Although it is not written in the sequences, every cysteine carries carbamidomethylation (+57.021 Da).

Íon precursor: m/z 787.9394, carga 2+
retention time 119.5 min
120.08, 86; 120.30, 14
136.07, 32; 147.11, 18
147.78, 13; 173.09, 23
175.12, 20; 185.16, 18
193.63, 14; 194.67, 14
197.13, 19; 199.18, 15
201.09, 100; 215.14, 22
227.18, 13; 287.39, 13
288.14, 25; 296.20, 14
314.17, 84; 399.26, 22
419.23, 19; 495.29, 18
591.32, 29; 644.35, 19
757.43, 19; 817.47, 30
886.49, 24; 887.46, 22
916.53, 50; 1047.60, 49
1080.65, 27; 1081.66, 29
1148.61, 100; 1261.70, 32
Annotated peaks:
147.11,y1
173.09,a2
197.13,internal IT-H2O
199.18,internal II-CO
201.09,b2
215.14,internal IT
227.18,internal II
314.17,b3
817.47,y7
916.53,y8
1148.61,y10
1261.70,y11
Peptide candidates:
1. AEIITMVLEDLSLK | 90%
Modifications: none
Molecular formula: C70H123N15O23S
Monoisotopic mass: 1573.8637 Da
Error: +0.3 ppm
Intensity explained: 48%
Precursor neutral mass: 1573.864 Da
Order taken from the database: A1-E2, T5-M6, L8-L13

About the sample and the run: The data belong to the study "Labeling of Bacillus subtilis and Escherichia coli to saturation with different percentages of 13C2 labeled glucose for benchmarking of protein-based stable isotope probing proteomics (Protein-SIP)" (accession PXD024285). Species listed for the study: Escherichia coli and Bacillus subtilis subsp. subtilis 6051-HGW. Benchmark for protein-based stable isotope probing: Escherichia coli and Bacillus subtilis pure cultures were grown to saturation labeling with glucose in which 0 to 10% was replaced by single-carbon labeled 13C2 glucose (eight levels, triplicate cultures). Proteomes were measured to test algorithms estimating 13C content of peptides. The sample: strain: ATCC 6051; material: cells; medium: Bacillus minimal medium with glucose; treatment: glucose-2-13C labeling; dose: 0% 13C2 glucose (natural abundance). Peptides were produced with trypsin as the protease. MS2 spectra: HCD, acquired on Q Exactive Plus.